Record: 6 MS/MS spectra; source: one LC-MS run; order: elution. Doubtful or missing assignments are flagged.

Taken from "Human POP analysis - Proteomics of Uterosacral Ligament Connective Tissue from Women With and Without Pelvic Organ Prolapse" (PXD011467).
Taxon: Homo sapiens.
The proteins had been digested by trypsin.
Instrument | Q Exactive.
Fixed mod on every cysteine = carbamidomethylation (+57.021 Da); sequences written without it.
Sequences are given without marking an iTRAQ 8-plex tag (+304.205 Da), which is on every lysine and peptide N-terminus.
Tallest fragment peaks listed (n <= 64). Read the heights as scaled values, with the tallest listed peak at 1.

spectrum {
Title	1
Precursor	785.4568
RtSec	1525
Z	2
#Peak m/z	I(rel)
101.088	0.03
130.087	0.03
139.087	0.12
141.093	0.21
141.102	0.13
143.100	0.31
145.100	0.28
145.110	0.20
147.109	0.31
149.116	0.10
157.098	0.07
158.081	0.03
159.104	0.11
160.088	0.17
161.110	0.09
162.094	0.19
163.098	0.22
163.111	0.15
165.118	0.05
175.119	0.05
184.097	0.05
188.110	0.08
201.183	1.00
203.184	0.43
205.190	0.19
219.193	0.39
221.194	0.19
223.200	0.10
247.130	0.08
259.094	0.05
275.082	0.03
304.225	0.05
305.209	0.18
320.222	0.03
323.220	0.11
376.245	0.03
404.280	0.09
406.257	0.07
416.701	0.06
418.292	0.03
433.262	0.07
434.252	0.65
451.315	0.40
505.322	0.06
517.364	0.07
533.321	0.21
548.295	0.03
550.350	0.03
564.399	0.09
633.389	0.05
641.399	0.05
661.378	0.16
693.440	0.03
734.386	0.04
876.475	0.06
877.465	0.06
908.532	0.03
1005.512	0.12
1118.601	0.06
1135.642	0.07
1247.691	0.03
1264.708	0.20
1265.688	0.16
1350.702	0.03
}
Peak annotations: 451.315 is y1 +K, 564.399 is y2 +L, 693.440 is y3 +E, 908.532 is y5 +TN, 1135.642 is y7 +VQ, 434.252 is b1 +E, 533.321 is b2 +V, 661.378 is b3 +Q, 876.475 is b5 +TN, 1005.512 is b6 +E, 1118.601 is b7 +L, 406.257 is a1, 505.322 is a2, 633.389 is a3, 305.209 is tag ion
Candidates, best first:
1) EVQTNELK as its M+1 isotope: secure, 99%

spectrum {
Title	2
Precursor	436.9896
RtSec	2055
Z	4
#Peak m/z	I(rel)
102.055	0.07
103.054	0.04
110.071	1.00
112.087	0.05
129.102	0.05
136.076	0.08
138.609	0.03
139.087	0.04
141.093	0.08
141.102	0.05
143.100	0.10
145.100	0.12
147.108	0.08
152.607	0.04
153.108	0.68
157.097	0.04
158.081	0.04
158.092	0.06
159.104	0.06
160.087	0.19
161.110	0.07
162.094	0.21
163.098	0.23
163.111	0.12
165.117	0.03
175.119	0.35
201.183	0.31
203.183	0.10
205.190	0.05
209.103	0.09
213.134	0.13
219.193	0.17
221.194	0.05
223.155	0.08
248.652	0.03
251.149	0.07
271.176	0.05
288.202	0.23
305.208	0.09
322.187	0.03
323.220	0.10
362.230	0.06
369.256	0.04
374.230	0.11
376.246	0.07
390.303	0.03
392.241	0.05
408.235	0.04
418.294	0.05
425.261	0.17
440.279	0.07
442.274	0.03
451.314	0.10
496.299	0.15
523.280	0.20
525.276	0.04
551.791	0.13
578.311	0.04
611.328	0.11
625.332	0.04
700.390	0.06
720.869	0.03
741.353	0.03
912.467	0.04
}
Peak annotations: 175.119 is y1 +R, 288.202 is y2 +I, 425.261 is y3 +H, 213.134 is y3++, 496.299 is y4 +A, 248.652 is y4++, 322.187 is y5++ +F, 700.390 is y6 +G, 912.467 is y8 +PD, 392.241 is b1 +S, 578.311 is b3 +EG, 523.280 is b7++, 551.791 is b8++ +G, 625.332 is b9++ +F, 158.092 is y1-NH3, 271.176 is y2-NH3, 408.235 is y3-NH3, 720.869 is b11-NH3++, 102.055 is immonium E, 110.071 is immonium H, 112.087 is immonium R-NH3
Candidates, best first:
1) SEGVRPDGFAHIR: secure, 99%

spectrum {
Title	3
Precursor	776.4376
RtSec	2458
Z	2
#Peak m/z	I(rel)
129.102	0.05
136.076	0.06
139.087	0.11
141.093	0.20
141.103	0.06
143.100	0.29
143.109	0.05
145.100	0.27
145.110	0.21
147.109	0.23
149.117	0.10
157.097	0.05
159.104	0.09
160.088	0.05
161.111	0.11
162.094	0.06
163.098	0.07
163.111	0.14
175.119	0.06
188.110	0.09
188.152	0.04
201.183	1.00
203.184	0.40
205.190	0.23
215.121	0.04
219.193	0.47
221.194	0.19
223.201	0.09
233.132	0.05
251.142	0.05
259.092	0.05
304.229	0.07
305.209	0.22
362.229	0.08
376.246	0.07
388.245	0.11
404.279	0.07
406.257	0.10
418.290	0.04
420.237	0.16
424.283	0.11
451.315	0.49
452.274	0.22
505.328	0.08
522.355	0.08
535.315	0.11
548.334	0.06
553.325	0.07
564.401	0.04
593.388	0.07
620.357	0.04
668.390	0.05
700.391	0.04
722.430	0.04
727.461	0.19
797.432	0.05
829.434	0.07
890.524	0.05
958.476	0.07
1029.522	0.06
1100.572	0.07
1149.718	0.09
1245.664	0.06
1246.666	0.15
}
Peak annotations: 451.315 is y1 +K, 522.355 is y2 +A, 593.388 is y3 +A, 722.430 is y4 +E, 452.274 is b1 +F, 553.325 is b2 +T, 700.391 is b3 +F, 829.434 is b4 +E, 958.476 is b5 +E, 505.328 is y2-NH3, 535.315 is b2-H2O, 424.283 is a1, 305.209 is tag ion
Candidates, best first:
1) FTFEEAAK as its M+1 isotope: secure, 99%

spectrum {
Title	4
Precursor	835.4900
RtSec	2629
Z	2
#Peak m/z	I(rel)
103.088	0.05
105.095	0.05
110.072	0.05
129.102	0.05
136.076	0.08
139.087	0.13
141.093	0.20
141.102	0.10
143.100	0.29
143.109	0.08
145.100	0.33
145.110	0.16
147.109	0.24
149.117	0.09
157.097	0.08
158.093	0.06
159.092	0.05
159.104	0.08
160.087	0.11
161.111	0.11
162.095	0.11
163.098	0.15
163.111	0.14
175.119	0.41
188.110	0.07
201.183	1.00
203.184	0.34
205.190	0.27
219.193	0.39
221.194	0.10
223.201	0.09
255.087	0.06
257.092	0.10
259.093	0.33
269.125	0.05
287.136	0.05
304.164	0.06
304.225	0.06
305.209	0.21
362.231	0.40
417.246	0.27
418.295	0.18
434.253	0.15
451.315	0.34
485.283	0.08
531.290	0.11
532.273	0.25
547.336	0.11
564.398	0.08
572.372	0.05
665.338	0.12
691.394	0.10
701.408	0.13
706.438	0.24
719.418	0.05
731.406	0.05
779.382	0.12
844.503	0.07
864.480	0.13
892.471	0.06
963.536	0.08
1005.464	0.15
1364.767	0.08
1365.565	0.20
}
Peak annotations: 451.315 is y1 +K, 706.438 is y4 +PSA, 362.231 is b1 +G, 572.372 is b3 +PL, 701.408 is b4 +E, 864.480 is b5 +Y, 963.536 is b6 +V, 136.076 is immonium Y, 305.209 is tag ion
Candidates, best first:
1) GPLEYVPSAK as its M+1 isotope: favoured, 80%

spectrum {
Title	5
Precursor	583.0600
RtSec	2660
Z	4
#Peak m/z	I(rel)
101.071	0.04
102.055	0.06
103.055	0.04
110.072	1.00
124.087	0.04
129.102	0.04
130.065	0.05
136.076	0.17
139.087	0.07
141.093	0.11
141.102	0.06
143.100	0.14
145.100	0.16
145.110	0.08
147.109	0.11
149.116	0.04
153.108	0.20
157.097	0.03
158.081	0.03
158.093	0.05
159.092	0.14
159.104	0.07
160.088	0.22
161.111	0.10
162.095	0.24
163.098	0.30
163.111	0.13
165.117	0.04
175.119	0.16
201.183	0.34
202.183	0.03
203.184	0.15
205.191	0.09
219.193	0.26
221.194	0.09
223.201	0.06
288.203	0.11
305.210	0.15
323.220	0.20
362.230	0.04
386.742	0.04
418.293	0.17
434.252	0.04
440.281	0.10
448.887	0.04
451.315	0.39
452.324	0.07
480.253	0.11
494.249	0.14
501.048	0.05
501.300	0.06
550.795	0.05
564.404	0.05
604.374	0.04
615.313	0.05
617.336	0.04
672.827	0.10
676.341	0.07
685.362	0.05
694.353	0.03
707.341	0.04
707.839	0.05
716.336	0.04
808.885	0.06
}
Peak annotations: 451.315 is y1 +K, 564.404 is y2 +I, 494.249 is b5++, 550.795 is b6++ +L, 615.313 is b7++ +E, 672.827 is b8++ +D, 448.887 is b8+++, 716.336 is b9++ +S, 808.885 is b11++ +AN, 707.341 is b9-H2O++, 707.839 is b9-NH3++, 102.055 is immonium E, 110.072 is immonium H, 305.210 is tag ion
Candidates, best first:
1) REEMHLEDSANFIK as its M+2 isotope: probable, 95%

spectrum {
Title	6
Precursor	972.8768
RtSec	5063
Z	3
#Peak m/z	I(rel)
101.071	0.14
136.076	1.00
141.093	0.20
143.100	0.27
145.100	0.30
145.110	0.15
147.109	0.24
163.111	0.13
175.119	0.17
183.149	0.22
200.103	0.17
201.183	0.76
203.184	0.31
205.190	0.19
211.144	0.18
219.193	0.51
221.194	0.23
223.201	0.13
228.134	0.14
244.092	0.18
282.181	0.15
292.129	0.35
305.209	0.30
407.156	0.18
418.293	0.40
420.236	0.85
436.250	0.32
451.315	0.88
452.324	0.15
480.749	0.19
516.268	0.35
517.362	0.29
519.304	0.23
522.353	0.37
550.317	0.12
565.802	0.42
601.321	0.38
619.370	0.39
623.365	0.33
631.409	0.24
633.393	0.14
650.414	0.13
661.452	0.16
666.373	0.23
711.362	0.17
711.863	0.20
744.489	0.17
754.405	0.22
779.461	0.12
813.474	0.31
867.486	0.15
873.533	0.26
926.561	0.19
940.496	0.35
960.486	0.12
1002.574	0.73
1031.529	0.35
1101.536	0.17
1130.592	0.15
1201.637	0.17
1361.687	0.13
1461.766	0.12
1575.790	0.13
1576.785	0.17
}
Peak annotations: 451.315 is y1 +K, 522.353 is y2 +A, 650.414 is y3 +Q, 813.474 is y4 +Y, 926.561 is y5 +L, 418.293 is b1 +L, 517.362 is b2 +V, 631.409 is b3 +N, 744.489 is b4 +L, 873.533 is b5 +E, 1002.574 is b6 +E, 633.393 is y3-NH3, 282.181 is internal-PLA, 407.156 is internal-YQD, 101.071 is immonium Q, 136.076 is immonium Y, 305.209 is tag ion
Candidates, best first:
1) LVNLEEPLASTYQDILYQAK: secure, 99%